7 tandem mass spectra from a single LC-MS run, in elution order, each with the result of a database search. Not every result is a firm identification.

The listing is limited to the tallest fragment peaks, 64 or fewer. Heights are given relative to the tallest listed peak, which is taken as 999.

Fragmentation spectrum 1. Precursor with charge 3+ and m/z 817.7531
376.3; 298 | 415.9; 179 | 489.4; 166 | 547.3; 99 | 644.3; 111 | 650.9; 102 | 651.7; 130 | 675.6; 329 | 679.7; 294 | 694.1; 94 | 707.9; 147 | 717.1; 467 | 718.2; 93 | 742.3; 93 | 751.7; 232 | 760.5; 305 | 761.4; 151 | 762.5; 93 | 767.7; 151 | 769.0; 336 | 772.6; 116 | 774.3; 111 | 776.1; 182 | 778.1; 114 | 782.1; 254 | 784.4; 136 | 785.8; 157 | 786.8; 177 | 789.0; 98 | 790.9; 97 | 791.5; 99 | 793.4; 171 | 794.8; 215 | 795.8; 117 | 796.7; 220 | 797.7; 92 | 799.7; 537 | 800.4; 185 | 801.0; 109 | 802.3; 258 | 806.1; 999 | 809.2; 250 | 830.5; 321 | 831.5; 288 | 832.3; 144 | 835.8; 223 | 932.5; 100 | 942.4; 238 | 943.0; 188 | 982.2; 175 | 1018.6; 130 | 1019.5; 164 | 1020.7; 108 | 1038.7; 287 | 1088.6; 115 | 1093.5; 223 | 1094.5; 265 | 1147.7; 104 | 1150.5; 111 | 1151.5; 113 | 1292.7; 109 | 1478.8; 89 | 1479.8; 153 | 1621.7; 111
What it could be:
1. [TMT6plex]-EDSGSASTEGPGQSTPMLLK[TMT6plex] with an M+1 precursor (prob. 85%)
Annotation: 376.3 is y1 +K[TMT6plex] | 489.4 is y2 +L | 830.5 is y5 +PML | 415.9 is y5^2 | 1018.6 is y7 +ST | 650.9 is y10^2 +PGQ | 679.7 is y11^2 +G | 794.8 is y13^2 +TE | 1093.5 is b9 | 1150.5 is b10 +G | 717.1 is b13^2 +PGQ | 760.5 is b14^2 +S | 707.9 is b13-18^2

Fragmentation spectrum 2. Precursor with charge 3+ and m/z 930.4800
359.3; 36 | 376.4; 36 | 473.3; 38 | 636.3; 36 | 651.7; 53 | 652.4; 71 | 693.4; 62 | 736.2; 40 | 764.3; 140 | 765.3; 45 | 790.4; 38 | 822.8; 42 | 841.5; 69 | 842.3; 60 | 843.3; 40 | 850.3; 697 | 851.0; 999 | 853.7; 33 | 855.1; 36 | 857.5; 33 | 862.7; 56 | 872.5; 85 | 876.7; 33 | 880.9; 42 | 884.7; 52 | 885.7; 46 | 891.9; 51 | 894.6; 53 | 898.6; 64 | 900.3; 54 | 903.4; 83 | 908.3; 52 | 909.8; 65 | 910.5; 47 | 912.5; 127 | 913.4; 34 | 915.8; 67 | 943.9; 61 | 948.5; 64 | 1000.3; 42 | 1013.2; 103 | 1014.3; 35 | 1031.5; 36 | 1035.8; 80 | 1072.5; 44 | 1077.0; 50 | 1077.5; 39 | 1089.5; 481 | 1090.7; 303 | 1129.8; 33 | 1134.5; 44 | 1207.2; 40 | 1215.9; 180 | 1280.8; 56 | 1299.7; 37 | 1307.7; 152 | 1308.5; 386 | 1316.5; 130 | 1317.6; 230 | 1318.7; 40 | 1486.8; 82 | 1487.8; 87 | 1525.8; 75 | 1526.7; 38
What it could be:
1. [TMT6plex]-EYNGAPLDGRPMNIQLATSQIDR with an M+1 precursor (prob. 98%)
Annotation: 790.4 is y7 | 903.4 is y8 +L | 1031.5 is y9 +Q | 1486.8 is y13 | 850.3 is y15^2 +GR | 1013.2 is y18^2 +PLD | 1215.9 is y22^2 | 359.3 is b1 +[TMT6plex]-E | 636.3 is b3 +YN | 693.4 is b4 +G | 764.3 is b5 +A | 1089.5 is b8 +PLD | 822.8 is b13^2 | 1035.8 is b17^2 | 1129.8 is b19^2 +TS | 1307.7 is b22^2 +QID | 841.5 is y15-18^2 | 765.3 is b5 isotope | 1090.7 is b8 isotope | 1487.8 is y13 isotope

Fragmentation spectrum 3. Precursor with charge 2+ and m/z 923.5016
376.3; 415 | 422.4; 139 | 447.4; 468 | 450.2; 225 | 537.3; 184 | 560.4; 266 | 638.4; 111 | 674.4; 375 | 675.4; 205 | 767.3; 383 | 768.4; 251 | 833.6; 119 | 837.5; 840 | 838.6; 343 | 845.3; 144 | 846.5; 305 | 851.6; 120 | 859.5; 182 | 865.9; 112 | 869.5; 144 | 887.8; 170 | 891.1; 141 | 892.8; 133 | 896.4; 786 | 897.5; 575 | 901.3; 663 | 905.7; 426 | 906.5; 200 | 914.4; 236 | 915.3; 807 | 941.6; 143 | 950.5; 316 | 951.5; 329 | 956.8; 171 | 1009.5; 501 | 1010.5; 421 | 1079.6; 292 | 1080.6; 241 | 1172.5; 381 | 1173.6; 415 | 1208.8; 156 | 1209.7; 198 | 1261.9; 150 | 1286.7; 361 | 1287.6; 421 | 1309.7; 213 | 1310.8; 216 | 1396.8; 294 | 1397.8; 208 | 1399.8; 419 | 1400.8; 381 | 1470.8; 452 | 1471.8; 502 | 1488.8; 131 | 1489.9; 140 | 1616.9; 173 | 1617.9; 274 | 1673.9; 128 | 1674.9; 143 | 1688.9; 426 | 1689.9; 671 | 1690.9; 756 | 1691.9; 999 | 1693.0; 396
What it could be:
1. [TMT6plex]-GYSTEEIYNLAK[TMT6plex] (prob. 99%)
Annotation: 376.3 is y1 +K[TMT6plex] | 447.4 is y2 +A | 560.4 is y3 +L | 674.4 is y4 +N | 837.5 is y5 +Y | 950.5 is y6 +I | 1079.6 is y7 +E | 1208.8 is y8 +E | 1309.7 is y9 +T | 1396.8 is y10 +S | 450.2 is b2 +[TMT6plex]-GY | 537.3 is b3 +S | 638.4 is b4 +T | 767.3 is b5 +E | 896.4 is b6 +E | 1009.5 is b7 +I | 1172.5 is b8 +Y | 1286.7 is b9 +N | 1399.8 is b10 +L | 1470.8 is b11 +A | 422.4 is a2 | 914.4 is prec-18^2 | 675.4 is y4 isotope | 838.6 is y5 isotope | 897.5 is b6 isotope | 1080.6 is y7 isotope | 1310.8 is y9 isotope | 1397.8 is y10 isotope | 1400.8 is b10 isotope | 1471.8 is b11 isotope

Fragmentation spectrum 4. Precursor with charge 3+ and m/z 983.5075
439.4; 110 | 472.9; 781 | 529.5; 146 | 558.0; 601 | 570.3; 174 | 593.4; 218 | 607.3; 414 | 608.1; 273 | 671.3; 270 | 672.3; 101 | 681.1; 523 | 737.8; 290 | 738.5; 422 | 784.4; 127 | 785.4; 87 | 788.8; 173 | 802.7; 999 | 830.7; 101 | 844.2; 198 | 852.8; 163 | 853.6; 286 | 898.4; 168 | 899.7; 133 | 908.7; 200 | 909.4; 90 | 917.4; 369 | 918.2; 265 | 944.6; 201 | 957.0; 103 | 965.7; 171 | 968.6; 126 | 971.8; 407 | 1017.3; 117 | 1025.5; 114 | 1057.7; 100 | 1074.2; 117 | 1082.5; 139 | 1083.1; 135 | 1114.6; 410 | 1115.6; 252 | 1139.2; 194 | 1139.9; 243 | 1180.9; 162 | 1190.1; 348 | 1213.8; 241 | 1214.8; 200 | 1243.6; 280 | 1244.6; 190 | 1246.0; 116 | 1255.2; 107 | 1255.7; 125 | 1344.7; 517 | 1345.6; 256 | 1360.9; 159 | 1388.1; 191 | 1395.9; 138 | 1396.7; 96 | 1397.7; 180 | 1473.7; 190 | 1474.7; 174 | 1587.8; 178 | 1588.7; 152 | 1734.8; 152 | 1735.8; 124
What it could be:
1. [TMT6plex]-K[TMT6plex]LEDLGVFNETEESNLTMYTR with an M+1 precursor (prob. 95%)
Annotation: 570.3 is y4 | 671.3 is y5 +T | 784.4 is y6 +L | 898.4 is y7 +N | 1114.6 is y9 +ES | 1243.6 is y10 +E | 1344.7 is y11 +T | 1473.7 is y12 +E | 1587.8 is y13 +N | 1734.8 is y14 +F | 944.6 is b4 | 472.9 is b4^2 | 1057.7 is b5 +L | 529.5 is b5^2 | 1213.8 is b7 +GV | 607.3 is b7^2 | 1360.9 is b8 +F | 681.1 is b8^2 | 802.7 is b10^2 +NE | 1025.5 is b14^2 | 1082.5 is b15^2 +N | 1139.2 is b16^2 +L | 1255.2 is b18^2 +TM | 844.2 is b11-18^2 | 558.0 is b6^2 or y9^2 | 908.7 is b12-18^2 or y15-18^2 | 917.4 is y15^2 or b12^2 | 1180.9 is y20^2 or b17-18^2 | 672.3 is y5 isotope | 1115.6 is y9 isotope | 1214.8 is b7 isotope | 1244.6 is y10 isotope | 1345.6 is y11 isotope | 1474.7 is y12 isotope | 1588.7 is y13 isotope | 1735.8 is y14 isotope

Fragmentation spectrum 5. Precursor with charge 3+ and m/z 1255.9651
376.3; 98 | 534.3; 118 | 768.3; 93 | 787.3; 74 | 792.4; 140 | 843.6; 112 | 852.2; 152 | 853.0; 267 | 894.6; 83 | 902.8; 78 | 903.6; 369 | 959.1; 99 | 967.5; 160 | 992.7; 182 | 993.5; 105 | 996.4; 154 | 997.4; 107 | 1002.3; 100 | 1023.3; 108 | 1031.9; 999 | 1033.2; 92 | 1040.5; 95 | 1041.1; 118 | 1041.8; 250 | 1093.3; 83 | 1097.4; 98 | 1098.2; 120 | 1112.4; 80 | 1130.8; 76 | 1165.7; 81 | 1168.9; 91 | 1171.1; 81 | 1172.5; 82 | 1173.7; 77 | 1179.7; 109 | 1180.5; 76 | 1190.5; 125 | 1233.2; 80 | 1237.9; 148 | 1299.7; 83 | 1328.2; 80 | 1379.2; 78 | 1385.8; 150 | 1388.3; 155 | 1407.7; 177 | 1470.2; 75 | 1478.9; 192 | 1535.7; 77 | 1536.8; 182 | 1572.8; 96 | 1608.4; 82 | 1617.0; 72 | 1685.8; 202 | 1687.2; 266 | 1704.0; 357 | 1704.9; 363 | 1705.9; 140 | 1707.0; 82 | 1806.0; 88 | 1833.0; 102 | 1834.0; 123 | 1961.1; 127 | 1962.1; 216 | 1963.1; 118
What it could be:
1. [TMT6plex]-AQPLEDLDGFQELFQTPAGAN[Deamidated]DSVTVEESAK[TMT6plex] (prob. 55%)
2. [TMT6plex]-AQPLEDLDGFQELFQTPAGANDSVTVEESAK[TMT6plex] with an M+1 precursor (prob. 20%)
3. [TMT6plex]-AQPLEDLDGFQELFQ[Deamidated]TPAGANDSVTVEESAK[TMT6plex] (prob. 5%)
Annotation, taking the likeliest candidate: 376.3 is y1 +K[TMT6plex] | 534.3 is y3 +SA | 792.4 is y5 +EE | 992.7 is y7 +TV | 1536.8 is y13 | 853.0 is y15^2 +PA | 1806.0 is y16 +T | 903.6 is y16^2 | 967.5 is y17^2 +Q | 1041.1 is y18^2 +F | 1097.4 is y19^2 +L | 1299.7 is y22^2 +FQE | 1328.2 is y23^2 +G | 1385.8 is y24^2 +D | 768.3 is b5 | 996.4 is b7 +DL | 1572.8 is b12 | 1685.8 is b13 +L | 1833.0 is b14 +F | 1961.1 is b15 +Q | 1031.9 is b16^2 +T | 1179.7 is b20^2 | 1617.0 is b28^2 | 894.6 is y16-18^2 | 1478.9 is b26-18^2 | 993.5 is y7 isotope | 997.4 is b7 isotope | 1834.0 is b14 isotope

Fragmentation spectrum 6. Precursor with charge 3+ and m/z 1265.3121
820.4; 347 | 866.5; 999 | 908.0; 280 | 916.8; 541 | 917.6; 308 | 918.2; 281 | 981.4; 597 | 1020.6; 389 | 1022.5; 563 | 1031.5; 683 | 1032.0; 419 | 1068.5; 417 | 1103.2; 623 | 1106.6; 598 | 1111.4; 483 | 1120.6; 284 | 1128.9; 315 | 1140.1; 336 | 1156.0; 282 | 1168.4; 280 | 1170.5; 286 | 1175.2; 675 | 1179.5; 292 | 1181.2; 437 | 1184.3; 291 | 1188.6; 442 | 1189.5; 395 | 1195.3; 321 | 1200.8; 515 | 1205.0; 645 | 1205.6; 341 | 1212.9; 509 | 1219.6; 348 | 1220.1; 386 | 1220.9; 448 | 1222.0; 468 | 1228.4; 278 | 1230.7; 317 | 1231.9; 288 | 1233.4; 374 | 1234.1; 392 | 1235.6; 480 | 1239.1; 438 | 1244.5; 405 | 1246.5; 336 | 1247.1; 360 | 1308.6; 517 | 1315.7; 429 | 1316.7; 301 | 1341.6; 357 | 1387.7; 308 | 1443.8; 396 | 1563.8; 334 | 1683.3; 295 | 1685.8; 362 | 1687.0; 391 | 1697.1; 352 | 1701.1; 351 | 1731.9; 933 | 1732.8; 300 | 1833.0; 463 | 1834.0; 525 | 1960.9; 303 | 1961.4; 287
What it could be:
1. [TMT6plex]-AQPLEDLDGFQELFQTPAGANDSVTVEESVK[TMT6plex] with an M+1 precursor (prob. 90%)
Annotation: 820.4 is y5 | 1020.6 is y7 +TV | 1563.8 is y13 | 1731.9 is y15 +PA | 866.5 is y15^2 | 1111.4 is y19^2 | 1341.6 is y23^2 | 1683.3 is y29^2 | 1168.4 is b9 | 1315.7 is b10 +F | 1443.8 is b11 +Q | 1685.8 is b13 +EL | 1031.5 is b16^2 +FQT | 1179.5 is b20^2 | 1387.7 is b24^2 | 908.0 is y16-18^2 | 1170.5 is b20-18^2 | 981.4 is y17^2 or b15^2 | 1833.0 is y16 or b14 | 1960.9 is b15 or y17 | 1316.7 is b10 isotope | 1732.8 is y15 isotope

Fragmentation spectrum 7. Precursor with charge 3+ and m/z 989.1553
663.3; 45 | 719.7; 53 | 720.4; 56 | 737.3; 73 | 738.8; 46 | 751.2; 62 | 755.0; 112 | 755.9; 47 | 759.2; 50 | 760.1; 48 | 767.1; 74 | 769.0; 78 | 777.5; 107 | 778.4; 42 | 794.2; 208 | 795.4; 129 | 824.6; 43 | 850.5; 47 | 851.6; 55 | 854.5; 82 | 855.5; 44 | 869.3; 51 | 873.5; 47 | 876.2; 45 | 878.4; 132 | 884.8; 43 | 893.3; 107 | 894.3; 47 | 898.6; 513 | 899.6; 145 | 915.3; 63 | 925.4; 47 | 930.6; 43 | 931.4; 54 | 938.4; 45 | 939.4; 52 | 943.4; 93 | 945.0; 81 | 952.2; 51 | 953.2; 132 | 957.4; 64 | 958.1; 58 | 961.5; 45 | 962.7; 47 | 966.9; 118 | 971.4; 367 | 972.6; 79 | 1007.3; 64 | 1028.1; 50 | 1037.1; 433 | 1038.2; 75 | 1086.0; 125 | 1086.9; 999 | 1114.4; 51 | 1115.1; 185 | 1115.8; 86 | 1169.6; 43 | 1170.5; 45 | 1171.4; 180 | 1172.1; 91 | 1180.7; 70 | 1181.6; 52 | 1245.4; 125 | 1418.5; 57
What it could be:
1. [TMT6plex]-FQSSAVM[Oxidation]ALQEASEAYLVGLFEDTN (prob. 60%)
Annotation: 1170.5 is y10 | 1180.7 is b9 | 755.0 is b12^2 +QEA | 898.6 is b15^2 +SEA | 1086.0 is b18^2 +YLV | 1171.4 is b20^2 +GL | 777.5 is y7-18 | 971.4 is b16-18^2 | 1181.6 is b9 isotope

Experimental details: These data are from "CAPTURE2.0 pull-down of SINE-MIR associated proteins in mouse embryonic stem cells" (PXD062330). Origin (species): Mus musculus. Sample conditions: strain: embryonic stem cells; material: cells; extract: CAPTURE2.0 biotin pull-down (biotinylated dCas9 with MIR-targeting sgRNAs). Digest: trypsin. How were the spectra acquired? On Orbitrap Eclipse, using CID. Low-resolution MS/MS; allow 0.5 m/z on fragment masses.